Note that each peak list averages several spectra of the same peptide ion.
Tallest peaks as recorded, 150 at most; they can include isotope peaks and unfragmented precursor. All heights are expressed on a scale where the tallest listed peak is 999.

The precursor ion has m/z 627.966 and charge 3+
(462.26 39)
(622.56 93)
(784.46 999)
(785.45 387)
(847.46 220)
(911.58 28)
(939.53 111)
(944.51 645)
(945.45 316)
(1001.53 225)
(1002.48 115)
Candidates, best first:
1. ILRGDDNPGPYQEHDR: 0.90
Chemical formula: C79H120N26O28
Bond coverage: 4 of 15
Residues whose order the peaks leave open: I1-N7, Y11-R16
Labelled peaks: b7 (784.46), y7 (944.51), b7 13C (785.45), y7 13C (945.45), y8 (1001.53), y6 (847.46), y8 13C (1002.48)

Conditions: organism=Zea mays. Note that fragmentation was by HCD. The fragment scans are low resolution (about ±0.5 m/z).